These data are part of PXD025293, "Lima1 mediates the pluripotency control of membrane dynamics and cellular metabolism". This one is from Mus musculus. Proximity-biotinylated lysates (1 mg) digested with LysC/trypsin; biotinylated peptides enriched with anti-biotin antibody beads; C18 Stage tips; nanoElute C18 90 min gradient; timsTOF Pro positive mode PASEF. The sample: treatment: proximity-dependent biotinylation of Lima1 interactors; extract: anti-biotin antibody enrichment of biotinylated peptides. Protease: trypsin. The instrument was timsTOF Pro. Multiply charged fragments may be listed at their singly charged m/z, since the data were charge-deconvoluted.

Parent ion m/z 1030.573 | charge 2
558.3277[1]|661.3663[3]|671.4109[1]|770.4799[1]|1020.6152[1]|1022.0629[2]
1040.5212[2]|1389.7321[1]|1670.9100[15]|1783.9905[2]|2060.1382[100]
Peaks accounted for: 661.37: y5, 1040.52: y8, 1389.73: y11, 1670.91: y14, 1783.99: y15, 558.33: b5, 671.41: b6, 770.48: b7, 1020.62: b9, 1022.06: prec-NH3++, 2060.14: prec
Candidate sequences:
- YLLPAIVHINHQPFLER | highly likely
Modified residues: none
Theoretical neutral mass: 2059.1367 Da
Cleavages seen: 7 of 16
Measured neutral mass: 2059.131 Da
Peptide ends: one end was not made by the enzyme